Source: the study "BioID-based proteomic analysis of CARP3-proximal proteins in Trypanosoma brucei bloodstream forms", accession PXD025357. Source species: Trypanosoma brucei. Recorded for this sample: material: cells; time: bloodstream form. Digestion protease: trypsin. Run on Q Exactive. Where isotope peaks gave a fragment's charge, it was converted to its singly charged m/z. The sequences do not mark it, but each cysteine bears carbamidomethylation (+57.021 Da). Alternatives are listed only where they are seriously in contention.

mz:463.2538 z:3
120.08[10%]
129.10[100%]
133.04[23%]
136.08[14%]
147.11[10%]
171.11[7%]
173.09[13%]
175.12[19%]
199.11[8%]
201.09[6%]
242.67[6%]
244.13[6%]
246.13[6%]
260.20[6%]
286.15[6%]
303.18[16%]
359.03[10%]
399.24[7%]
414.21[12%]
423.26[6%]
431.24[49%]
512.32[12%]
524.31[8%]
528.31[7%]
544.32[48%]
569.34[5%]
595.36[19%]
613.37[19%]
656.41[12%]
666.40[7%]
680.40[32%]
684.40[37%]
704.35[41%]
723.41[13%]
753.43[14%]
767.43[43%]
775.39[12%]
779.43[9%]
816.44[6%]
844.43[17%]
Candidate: IRELTACLQQR (confidence 0.99)
Elemental formula: C57H102N20O18S | Calculated mass: 1386.7402 Da | Error: -0.4 ppm | Cleavages seen: 8 of 10 | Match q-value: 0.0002 | Neutral mass: 1386.740 Da
Explained peaks:
175.12	y1
303.18	y2
431.24	y3
544.32	y4
704.35	y5
775.39	y6
399.24	b3
512.32	b4
613.37	b5
684.40	b6
844.43	b7
286.15	y2-17
414.21	y3-17
595.36	b5-18
666.40	b6-18
656.41	a6
816.44	a7
173.09	internal-TA
133.04	immonium C(cam)